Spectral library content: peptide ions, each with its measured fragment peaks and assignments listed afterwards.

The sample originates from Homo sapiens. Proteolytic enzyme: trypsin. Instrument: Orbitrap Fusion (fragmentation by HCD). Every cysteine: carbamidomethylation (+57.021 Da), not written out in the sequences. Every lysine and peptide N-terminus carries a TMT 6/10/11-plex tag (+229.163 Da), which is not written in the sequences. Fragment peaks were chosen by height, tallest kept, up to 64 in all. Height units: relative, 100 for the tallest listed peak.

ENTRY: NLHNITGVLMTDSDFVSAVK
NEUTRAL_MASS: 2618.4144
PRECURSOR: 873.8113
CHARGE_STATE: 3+
            MZ  abundance [%]     assignment
       120.080            6.0     F immonium
       173.456           24.0
       230.170           20.5        tag ion
       248.180           12.6
       258.145            4.0   internal-TGV
       297.682            8.4           b3++
       344.213            4.8             b1
       354.703           44.7           b4++
       376.275           52.3             y1
       397.247           16.0
       401.131            4.3
       411.245           22.9           b5++
       419.141            5.2  internal-TDSD
       429.237            4.9
       452.763           14.1       b6-H2O++
       457.298           10.3             b2
       461.769           13.6           b6++
       475.344           34.7             y2
       477.322            7.7
       481.274           27.8       b7-H2O++
       485.779            4.1
       490.280           78.4           b7++
       525.816           36.2
       539.814           76.2           b8++
       546.381           31.2             y3
       582.360            4.6
       594.357           17.4             b3
       596.356           38.8           b9++
       633.413          100.0             y4
       661.878            6.3          b10++
       703.396            4.6      b11-H2O++
       704.455            7.3
       708.400           18.3             b4
       732.482           36.8             y5
       752.414            4.8
       769.914            7.6          b12++
       808.473            4.4
       817.534            4.0
       821.484           22.4             b5
       852.038            5.1
       853.142           12.0
       857.468           10.9
       861.936            8.5      b14-H2O++
       870.232            4.1
       870.943           28.6          b14++
       877.000            4.1
       879.549           24.3             y6
       922.535           15.4             b6
       930.984            4.8
       944.981            3.9
       970.561            7.6
       979.552           14.5             b7
       994.578           13.1             y7
      1050.625            5.6             a8
      1078.622           33.8             b8
      1081.609           18.3             y8
      1113.606            4.6
      1114.275            9.3
      1191.707           18.9             b9
      1196.639           17.7             y9
      1297.684           22.0            y10
      1322.750            7.9            b10
      1428.725           14.4            y11
      1541.810            6.6            y12
How sure: 99%